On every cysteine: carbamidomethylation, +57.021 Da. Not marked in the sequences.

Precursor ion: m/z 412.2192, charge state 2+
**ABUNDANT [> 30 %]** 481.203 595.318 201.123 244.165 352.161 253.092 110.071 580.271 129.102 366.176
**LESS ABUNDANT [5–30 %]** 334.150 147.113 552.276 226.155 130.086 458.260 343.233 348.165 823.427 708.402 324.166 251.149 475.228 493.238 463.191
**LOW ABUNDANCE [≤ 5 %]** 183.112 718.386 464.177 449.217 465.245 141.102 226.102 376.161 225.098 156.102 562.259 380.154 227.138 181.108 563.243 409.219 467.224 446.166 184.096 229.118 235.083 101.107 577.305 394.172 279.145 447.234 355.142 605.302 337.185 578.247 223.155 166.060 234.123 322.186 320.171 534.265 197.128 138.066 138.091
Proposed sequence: DLHDVPK 99%
Modified residues: none; Monoisotopic mass: 822.4236 Da; Precursor mass error: +0.3 ppm; Intensity explained: 86%; Bond coverage: 6 of 6
Fragment assignments: 101.107 [Imm-K]; 110.071 [Imm-H]; 129.102 [y(1)-H2O]; 130.086 [y(1)-NH3]; 147.113 [y(1)]; 197.128 [int VP]; 201.123 [a(2)]; 223.155 [int LH-CO]; 225.098 [int HD-CO]; 226.155 [y(2)-H2O]; 227.138 [y(2)-NH3]; 229.118 [b(2)]; 244.165 [y(2)]; 251.149 [int LH]; 253.092 [int HD]; 343.233 [y(3)]; 348.165 [b(3)-H2O]; 352.161 [int HDV]; 366.176 [b(3)]; 458.260 [y(4)]; 463.191 [b(4)-H2O]; 465.245 [int LHDV]; 481.203 [b(4)]; 552.276 [a(5)]; 562.259 [b(5)-H2O]; 577.305 [y(5)-H2O]; 580.271 [b(5)]; 595.318 [y(5)]; 708.402 [y(6)]; 823.427 [p]

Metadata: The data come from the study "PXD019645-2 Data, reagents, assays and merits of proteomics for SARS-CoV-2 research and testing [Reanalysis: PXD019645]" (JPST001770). Proteolysis: trypsin. Recorded on Orbitrap Fusion Lumos.